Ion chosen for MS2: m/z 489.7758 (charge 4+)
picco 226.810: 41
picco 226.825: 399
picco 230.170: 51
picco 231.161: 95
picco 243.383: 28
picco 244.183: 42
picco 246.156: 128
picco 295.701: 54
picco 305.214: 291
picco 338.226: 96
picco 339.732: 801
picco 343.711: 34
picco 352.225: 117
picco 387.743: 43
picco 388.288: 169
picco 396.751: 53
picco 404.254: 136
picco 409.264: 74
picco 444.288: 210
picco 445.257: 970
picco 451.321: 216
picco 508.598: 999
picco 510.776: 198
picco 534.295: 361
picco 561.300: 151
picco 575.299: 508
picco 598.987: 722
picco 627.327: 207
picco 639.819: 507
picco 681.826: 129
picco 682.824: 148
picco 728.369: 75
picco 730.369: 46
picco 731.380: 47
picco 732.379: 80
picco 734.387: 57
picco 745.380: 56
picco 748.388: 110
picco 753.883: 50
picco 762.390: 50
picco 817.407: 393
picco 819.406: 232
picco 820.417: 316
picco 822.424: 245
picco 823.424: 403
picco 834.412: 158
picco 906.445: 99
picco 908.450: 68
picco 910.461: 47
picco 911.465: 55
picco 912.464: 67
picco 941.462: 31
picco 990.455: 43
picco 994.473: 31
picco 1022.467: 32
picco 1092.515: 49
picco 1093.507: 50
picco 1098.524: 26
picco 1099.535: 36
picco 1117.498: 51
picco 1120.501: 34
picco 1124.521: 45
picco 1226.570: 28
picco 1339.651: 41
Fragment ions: y(1) +K[TMTpro] 451.321; y(3)++ +AR 339.732; y(3)+++ 226.825; y(4)++ +E 404.254; y(6)++ +ME 534.295; y(8)++ +AD 627.327; y(10)++ +IE 748.388; b(1)++ +[TMTpro]-R 231.161; b(3)++ +IE 352.225; b(4)++ +A 387.743; b(5)++ +D 445.257; b(6)++ +M 510.776; b(7)++ +E 575.299; b(8)++ +E 639.819; y(2)-NH3++ 295.701; b(3)-NH3++ 343.711; tag ion 305.214
Top hit: [TMTpro]-RIEADMEEARK[TMTpro], 0.99
PTMs: a TMTpro tag on the N-terminus and a TMTpro tag on K11
Molecular formula: C70[13C]14H144N20[15N]4O26S
Theoretical neutral mass: 1955.0755 Da
Precursor error: -0.7 ppm
Share of listed intensity explained: 45%
Cleavages seen: 8 of 10
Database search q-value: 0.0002
From protein: Disulfide interchange protein (Bd0789, Q6MPQ8)
Measured neutral mass: 1955.074 Da

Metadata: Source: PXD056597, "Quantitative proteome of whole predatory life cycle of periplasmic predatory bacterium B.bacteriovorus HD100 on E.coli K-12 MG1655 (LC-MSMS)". The specimen is from Bdellovibrio bacteriovorus HD100. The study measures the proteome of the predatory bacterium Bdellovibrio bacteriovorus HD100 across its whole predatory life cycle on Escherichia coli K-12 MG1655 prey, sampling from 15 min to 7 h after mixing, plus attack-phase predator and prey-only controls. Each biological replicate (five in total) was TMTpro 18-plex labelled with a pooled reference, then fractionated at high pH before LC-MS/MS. Sample details: strain: HD100 and K-12 MG1655; material: cell pellet; genotype: wild type; medium: Ca/HEPES buffer. Protease used: trypsin. Data were collected on Orbitrap Fusion Lumos.